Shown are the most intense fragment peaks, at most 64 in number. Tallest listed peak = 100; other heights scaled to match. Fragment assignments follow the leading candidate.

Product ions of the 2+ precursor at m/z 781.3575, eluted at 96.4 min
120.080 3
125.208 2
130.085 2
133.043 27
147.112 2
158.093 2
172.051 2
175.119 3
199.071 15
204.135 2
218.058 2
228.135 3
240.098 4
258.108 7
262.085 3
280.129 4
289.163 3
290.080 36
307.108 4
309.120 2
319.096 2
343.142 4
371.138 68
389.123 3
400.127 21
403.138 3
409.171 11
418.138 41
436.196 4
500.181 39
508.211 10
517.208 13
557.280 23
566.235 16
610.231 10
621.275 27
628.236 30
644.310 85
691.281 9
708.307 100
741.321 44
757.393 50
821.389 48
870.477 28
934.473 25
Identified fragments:
175.119 y1
289.163 y2
436.196 y3
621.275 y5
708.307 y6
821.389 y7
934.473 y8
371.138 b3
500.181 b4
628.236 b5
741.321 b6
158.093 y1-NH3
557.280 y5-CH4SO
644.310 y6-CH4SO
691.281 y6-NH3
757.393 y7-CH4SO
870.477 y8-CH4SO
610.231 b5-H2O
343.142 a3
240.098 int EQ-H2O
258.108 int EQ
262.085 int M[Oxidation]N
290.080 int C[Carbamidomethyl]E
400.127 int C[Carbamidomethyl]EQ-H2O
418.138 int C[Carbamidomethyl]EQ
517.208 int VC[Carbamidomethyl]EQ
133.043 imm(C(cam))
First choice: [Gln->pyro-Glu]-QVC[Carbamidomethyl]EQLISGQM[Oxidation]NR
Conf.: confident
Modifications: cyclisation to pyroglutamate on the N-terminus, carbamidomethylation on C3 and oxidation on M11; Chemical formula: C62H104N20O23S2; Monoisotopic mass: 1560.7025 Da; Mass error: -1.3 ppm; Intensity explained: 90%; Bonds covered: 9 of 12; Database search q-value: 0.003; Protein: Collagen alpha-1(XII) chain (COL12A1, Q99715); Position in protein: 2910-2922; Observed mass: 1560.700 Da; Stretches of unproven order: Q1-C3, G9-Q10

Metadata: Organism: Homo sapiens. Enzyme: trypsin. Note that the instrument was Q Exactive.